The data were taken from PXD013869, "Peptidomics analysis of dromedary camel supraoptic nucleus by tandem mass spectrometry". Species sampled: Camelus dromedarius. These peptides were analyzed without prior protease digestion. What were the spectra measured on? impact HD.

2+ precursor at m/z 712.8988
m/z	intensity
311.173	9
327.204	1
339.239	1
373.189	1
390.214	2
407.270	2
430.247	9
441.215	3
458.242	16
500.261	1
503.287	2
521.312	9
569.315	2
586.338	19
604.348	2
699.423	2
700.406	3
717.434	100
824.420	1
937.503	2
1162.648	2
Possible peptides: {"YVPKLYEQLSGK": "fairly high, 90%"}
Mods: none
Theoretical neutral mass: 1423.7711 Da
Precursor error: +8.4 ppm
Bond coverage: 3 of 11
Species: Camelus dromedarius
Order taken from the database: Y1-V2, P3-K4, Y6-K12
Fragment matches: [(824.420, "y_7"), (937.503, "y_8"), (1162.648, "y_10")]